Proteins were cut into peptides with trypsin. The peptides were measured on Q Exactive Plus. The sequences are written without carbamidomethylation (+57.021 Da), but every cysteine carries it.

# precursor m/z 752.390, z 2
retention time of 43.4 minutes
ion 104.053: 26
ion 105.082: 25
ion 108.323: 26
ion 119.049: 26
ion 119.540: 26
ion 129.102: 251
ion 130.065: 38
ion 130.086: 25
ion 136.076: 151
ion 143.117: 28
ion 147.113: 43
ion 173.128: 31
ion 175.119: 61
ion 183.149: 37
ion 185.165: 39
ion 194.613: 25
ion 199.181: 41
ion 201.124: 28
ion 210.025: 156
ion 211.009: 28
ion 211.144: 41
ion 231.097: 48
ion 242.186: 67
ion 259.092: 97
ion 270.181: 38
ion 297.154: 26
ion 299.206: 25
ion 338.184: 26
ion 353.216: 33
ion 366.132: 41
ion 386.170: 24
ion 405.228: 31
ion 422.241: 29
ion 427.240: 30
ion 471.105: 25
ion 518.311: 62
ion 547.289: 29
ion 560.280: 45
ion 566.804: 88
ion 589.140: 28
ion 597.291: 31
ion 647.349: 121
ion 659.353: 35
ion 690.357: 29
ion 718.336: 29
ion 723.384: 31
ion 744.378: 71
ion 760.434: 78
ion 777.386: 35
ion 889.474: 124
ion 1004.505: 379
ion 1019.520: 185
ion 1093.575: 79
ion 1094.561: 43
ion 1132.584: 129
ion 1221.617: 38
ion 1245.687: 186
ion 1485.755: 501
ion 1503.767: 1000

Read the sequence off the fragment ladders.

The precursor's neutral mass is 1502.765 Da, given m/z 752.390 and charge 2+.

y ladder, read from the C-terminal end, beginning with water plus a proton (19.018):
y1 175.119: +156.101 = R
y3 405.228: +230.109 = a gap (could be E + T, or M + V, in either order)
y4 518.311: +113.083 = L/I
y5 647.349: +129.038 = E
y6 760.434: +113.085 = L/I
y7 889.474: +129.040 = E
y8 1004.505: +115.031 = D
y9 1132.584: +128.079 = K
y10 1245.687: +113.103 = L/I
Last y ion to MH+: 258.09 = tentatively E + E

So far the sequence reads [258.09 Da]LKDELEL[230.109 Da]R, with masses in place of the unread parts. L = Leu or Ile.

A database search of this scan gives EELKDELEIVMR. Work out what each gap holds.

- EE: calculated 258.085, observed 258.09
- VM: calculated 230.109, observed 230.109
Peptide mass: 1502.765 Da (calculated).

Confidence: very strong
Peak assignments: 1503.77 [parent], 1004.51 [y8], 1245.69 [y10], 1132.58 [y9], 889.47 [y7], 647.35 [y5], 259.09 [b2], 566.80 [y9^2], 760.43 [y6], 518.31 [y4], 175.12 [y1], 231.10 [a2], 405.23 [y3], 597.29 [b5-H2O], 104.05 [imm. M]